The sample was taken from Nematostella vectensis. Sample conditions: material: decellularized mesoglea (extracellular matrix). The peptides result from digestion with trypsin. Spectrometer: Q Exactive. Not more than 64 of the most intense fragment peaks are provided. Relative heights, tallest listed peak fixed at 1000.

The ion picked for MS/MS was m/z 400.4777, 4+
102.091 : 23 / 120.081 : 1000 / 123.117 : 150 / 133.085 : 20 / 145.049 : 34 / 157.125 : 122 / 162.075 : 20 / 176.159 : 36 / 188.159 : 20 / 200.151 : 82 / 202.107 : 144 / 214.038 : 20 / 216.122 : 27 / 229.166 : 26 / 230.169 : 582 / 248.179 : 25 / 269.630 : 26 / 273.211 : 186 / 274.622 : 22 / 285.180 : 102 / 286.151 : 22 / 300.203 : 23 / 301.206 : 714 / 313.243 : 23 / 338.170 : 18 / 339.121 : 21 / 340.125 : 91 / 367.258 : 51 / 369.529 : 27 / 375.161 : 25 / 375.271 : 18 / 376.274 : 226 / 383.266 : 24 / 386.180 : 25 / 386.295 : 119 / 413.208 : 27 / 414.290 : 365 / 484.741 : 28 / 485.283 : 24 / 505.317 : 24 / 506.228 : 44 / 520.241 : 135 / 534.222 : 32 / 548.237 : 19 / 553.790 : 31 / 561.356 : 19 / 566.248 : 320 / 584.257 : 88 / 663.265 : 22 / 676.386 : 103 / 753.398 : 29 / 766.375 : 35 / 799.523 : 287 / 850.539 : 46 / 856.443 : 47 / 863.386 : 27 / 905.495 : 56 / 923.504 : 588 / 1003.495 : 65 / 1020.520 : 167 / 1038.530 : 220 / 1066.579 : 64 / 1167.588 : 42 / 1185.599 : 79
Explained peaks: 376.27 is y(1)+ | 753.40 is y(4)+ | 923.50 is y(6)+ | 1038.53 is y(7)+ | 1185.60 is y(8)+ | 301.21 is b(1)+ | 414.29 is b(2)+ | 561.36 is b(3)+ | 676.39 is b(4)+ | 905.50 is y(6)-H2O+ | 1020.52 is y(7)-H2O+ | 1167.59 is y(8)-H2O+ | 273.21 is a(1)+ | 386.30 is a(2)+ | 120.08 is imm(F) | 230.17 is cleaved tag
Ranked matches:
1. [TMT6plex]-ALFDGIPLEK[TMT6plex] with a calcium ion in place of two protons (+37.947 Da) (unlocalised) | fairly high
From protein: methylmalonyl-CoA mutase (NEMVEDRAFT_v1g238314, A7RHJ6) | Protein positions: 167-176